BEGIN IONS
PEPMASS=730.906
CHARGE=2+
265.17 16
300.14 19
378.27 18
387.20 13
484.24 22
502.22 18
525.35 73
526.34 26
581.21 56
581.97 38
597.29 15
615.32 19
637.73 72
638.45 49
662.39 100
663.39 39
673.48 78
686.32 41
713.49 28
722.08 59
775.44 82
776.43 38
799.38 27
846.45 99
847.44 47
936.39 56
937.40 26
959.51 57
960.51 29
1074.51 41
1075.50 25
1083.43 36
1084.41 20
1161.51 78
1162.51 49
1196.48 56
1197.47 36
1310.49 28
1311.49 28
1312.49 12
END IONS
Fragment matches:
265.17	y2
378.27	y3
525.35	y4
662.39	y5
775.44	y6
846.45	y7
959.51	y8
1074.51	y9
1161.51	y10
581.21	y10++
637.73	y11++
673.48	y12++
300.14	b3
387.20	b4
502.22	b5
615.32	b6
686.32	b7
799.38	b8
936.39	b9
1083.43	b10
1196.48	b11
1310.49	b12
484.24	b5-H2O
597.29	b6-H2O
722.08	parent-H2O++
526.34	y4 13C
663.39	y5 13C
776.43	y6 13C
847.44	y7 13C
937.40	b9 13C
960.51	y8 13C
1075.50	y9 13C
1084.41	b10 13C
1162.51	y10 13C
1197.47	b11 13C
1311.49	b12 13C
Matches:
#1 DALSDLALHFLNK(+4.03)	almost certain, 99%
PTMs: a SILAC label on K13; Monoisotopic mass: 1459.7973 Da; Intensity explained: 92%; Source protein: T-complex protein 1 subunit delta (CCT4, P50991); Residues: 307-319; Species: Homo sapiens

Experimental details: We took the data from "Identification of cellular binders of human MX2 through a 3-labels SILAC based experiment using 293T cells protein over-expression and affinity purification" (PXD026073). Sample species: Homo sapiens. The protease used was trypsin. Instrument used: LTQ Orbitrap Velos. Fragment tolerance: 0.5 m/z.